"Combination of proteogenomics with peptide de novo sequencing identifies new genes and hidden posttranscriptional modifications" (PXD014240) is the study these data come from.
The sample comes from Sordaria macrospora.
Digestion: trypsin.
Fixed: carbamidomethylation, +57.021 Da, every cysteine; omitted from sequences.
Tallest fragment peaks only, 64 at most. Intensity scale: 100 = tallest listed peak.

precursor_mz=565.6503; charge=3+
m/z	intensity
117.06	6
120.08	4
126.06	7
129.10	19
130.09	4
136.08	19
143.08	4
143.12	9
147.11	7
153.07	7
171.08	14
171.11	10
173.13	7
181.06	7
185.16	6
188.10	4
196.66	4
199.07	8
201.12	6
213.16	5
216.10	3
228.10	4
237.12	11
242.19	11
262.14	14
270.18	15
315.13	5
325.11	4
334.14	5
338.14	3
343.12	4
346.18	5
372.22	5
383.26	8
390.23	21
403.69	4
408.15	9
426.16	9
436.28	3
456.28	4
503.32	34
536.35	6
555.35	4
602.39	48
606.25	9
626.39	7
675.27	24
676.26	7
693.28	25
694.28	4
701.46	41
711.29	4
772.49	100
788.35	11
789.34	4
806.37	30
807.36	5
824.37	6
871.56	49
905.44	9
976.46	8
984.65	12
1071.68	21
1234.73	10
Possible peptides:
* QSGSTYSLVAVVLKDK - near certain, 99%
Mods: none
Calculated mass: 1693.9251 Da
Precursor mass error: +2.4 ppm
Cleavages seen: 12 of 15
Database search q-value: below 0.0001
Protein match: CENP-V/GFA domain-containing protein (SMACR_06573, A0A8S8ZSD7)
Protein positions: 36-51
Neutral mass: 1693.929 Da
Residues whose order the peaks leave open: Q1-S2, G3-T5
Annotated peaks: y1-H2O = 129.10, y1-NH3 = 130.09, imm Y = 136.08, internal VA-CO = 143.12, y1 = 147.11, internal VA = 171.11, internal SL-CO = 173.13, internal LV-CO = 185.16, a2 = 188.10, b2-NH3 = 199.07, internal SL = 201.12, internal LV = 213.16, b2 = 216.10, internal LK = 242.19, y2 = 262.14, internal VAV = 270.18, b4-NH3 = 343.12, y3-H2O = 372.22, internal LVAV = 383.26, y3 = 390.23, y8++ = 436.28, internal VLKD = 456.28, y4 = 503.32, y10++ = 536.35, y5 = 602.39, b6-H2O = 606.25, b7-H2O = 693.28, y6 = 701.46, b7 = 711.29, y7 = 772.49, b8-H2O = 806.37, b8 = 824.37, y8 = 871.56, b9-H2O = 905.44, b10-H2O = 976.46, y9 = 984.65, y10 = 1071.68, y11 = 1234.73